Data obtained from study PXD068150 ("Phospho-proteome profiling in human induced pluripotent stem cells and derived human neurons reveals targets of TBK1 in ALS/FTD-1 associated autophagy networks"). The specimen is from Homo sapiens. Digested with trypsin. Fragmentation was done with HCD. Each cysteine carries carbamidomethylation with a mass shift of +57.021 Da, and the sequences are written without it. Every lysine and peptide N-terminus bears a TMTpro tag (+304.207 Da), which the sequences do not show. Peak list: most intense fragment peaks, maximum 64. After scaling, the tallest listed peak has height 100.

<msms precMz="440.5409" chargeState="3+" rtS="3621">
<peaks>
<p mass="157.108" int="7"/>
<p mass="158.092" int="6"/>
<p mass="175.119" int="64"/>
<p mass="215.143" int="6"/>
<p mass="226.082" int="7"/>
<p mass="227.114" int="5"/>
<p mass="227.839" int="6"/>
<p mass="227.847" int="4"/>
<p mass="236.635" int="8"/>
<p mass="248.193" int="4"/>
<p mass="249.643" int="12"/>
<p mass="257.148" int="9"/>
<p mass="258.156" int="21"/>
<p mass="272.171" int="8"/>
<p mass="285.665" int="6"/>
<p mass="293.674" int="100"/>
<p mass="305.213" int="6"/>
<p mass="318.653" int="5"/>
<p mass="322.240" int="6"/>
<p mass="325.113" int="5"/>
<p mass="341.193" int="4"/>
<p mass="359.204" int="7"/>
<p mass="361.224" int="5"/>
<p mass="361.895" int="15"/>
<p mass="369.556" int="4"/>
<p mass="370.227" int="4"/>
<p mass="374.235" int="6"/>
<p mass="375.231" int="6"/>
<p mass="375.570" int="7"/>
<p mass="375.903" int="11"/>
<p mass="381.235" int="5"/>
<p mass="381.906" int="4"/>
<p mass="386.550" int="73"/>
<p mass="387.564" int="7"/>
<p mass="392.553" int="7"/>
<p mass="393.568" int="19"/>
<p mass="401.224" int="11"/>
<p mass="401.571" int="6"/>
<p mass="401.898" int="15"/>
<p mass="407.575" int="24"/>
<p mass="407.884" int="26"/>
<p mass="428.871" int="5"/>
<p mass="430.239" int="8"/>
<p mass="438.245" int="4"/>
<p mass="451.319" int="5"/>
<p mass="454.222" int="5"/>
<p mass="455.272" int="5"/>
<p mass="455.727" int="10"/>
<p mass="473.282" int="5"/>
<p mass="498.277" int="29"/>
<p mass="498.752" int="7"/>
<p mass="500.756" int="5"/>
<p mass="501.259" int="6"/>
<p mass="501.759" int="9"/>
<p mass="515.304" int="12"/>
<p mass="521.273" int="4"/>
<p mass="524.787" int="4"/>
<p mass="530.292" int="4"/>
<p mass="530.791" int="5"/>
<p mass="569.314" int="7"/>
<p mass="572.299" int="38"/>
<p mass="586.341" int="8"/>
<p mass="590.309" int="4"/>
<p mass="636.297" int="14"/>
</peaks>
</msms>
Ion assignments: {"y5 2+": 293.674, "y1": 175.119, "y4-NH3": 498.277, "p-H3PO4 3+": 407.884, "y4 2+": 258.156, "b3-H3PO4": 636.297, "y4-NH3 2+": 249.643, "y4": 515.304, "y3-NH3": 401.224, "y5": 586.341, "y1-H2O": 157.108, "y5-NH3": 569.314, "y1-NH3": 158.092, "intact tag": 305.213, "b2-H3PO4": 521.273, "int PSR": 341.193}
Plausible peptides:
#1 S[+79.9663]M[+15.9949]DAPSRR, probability 99%
Precursor mass error: -1.3 ppm; Share of listed intensity explained: 43%; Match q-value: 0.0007; Species: Homo sapiens; Precursor neutral mass: 1318.601 Da; Order taken from the database: S1-D3, P5-R7